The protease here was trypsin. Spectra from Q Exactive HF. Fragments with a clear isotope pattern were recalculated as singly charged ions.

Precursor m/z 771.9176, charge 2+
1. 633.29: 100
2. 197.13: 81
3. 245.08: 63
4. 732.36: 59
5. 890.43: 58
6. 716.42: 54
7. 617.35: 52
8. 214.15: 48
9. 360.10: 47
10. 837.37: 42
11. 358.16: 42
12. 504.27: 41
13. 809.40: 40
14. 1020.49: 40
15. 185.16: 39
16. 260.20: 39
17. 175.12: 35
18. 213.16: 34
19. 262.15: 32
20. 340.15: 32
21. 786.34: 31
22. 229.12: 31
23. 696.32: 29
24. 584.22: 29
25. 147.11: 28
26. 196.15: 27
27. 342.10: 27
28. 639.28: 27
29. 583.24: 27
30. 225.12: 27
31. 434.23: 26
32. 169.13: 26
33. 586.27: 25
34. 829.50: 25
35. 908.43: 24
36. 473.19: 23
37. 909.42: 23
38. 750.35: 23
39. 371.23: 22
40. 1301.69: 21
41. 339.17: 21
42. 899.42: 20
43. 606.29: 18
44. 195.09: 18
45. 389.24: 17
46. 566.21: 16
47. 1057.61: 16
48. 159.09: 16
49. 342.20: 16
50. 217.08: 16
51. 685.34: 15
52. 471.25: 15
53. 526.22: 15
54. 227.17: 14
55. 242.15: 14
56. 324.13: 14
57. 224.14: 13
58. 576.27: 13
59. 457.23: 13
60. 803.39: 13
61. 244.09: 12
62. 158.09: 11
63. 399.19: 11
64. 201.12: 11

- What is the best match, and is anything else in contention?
  1. QLDEDLLVLDELK (99%)

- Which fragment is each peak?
  * 147.11 = y1
* 214.15 = a2
* 224.14 = b2-H2O
* 225.12 = b2-NH3
* 242.15 = b2
* 260.20 = y2
* 339.17 = b3-H2O
* 340.15 = b3-NH3
* 342.10 = int DED-H2O
* 342.20 = int DLL
* 358.16 = int LDE
* 360.10 = int DED
* 371.23 = y3-H2O
* 389.24 = y3
* 457.23 = int VLDE
* 471.25 = int EDLL
* 473.19 = int LDED
* 504.27 = y4
* 583.24 = b5-H2O
* 584.22 = b5-NH3
* 617.35 = y5
* 696.32 = b6-H2O
* 716.42 = y6
* 809.40 = b7-H2O
* 829.50 = y7
* 1057.61 = y9
* 1301.69 = y11

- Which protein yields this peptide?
  Zinc finger MYM-type protein 2 (ZMYM2, Q9UBW7), residues 1087 to 1099.

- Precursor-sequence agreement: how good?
  theoretical_mz=771.9167; error=+1.2 ppm.